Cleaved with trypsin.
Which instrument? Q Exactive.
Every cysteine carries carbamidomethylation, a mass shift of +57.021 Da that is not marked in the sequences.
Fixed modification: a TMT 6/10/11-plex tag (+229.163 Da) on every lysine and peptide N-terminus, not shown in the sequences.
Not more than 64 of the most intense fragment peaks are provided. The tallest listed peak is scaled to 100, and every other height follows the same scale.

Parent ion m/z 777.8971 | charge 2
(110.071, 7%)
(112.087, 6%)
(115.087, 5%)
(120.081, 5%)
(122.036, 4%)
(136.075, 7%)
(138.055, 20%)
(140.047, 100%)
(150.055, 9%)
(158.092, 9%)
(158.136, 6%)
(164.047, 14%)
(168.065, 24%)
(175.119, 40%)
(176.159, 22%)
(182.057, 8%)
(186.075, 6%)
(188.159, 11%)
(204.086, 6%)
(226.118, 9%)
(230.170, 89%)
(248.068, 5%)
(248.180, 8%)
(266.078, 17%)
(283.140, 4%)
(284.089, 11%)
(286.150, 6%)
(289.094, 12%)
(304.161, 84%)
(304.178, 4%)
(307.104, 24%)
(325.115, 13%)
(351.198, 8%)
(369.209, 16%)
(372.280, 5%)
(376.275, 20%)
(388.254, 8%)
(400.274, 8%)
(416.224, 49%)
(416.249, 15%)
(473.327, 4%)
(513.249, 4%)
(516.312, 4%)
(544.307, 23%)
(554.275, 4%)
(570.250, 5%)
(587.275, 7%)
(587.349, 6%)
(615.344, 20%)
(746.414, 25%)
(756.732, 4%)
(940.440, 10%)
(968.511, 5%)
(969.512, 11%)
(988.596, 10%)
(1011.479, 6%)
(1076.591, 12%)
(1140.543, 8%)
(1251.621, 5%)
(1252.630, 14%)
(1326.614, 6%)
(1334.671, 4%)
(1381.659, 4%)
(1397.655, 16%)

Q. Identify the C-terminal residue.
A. Arginine, R.

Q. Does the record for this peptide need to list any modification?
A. No, there is none to report.

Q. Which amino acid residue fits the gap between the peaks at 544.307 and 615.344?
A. Delta = 71.037; match: alanine (A) (residue mass 71.037).

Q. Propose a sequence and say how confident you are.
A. {"WQAPQGAPADER": "99%"}

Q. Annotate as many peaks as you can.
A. 112.087 immonium R-17, 158.092 y_1-17, 175.119 y_1, 226.118 int GAP, 230.170 cleaved tag, 283.140 int PQG, 286.150 y_2-18, 304.161 y_2, 388.254 a_1, 416.249 b_1, 516.312 a_2, 544.307 b_2, 570.250 y_5-17, 587.275 y_5, 587.349 a_3, 615.344 b_3, 940.440 y_9, 968.511 b_7, 1011.479 y_10, 1251.621 b_10

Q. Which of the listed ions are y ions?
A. y1, y2, y5, y9 and y10.

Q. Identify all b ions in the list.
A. b1, b2, b3, b7 and b10.

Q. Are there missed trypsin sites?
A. None.

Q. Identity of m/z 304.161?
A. m/z 304.161: y_2, the last 2 residues (ER), charge 1+.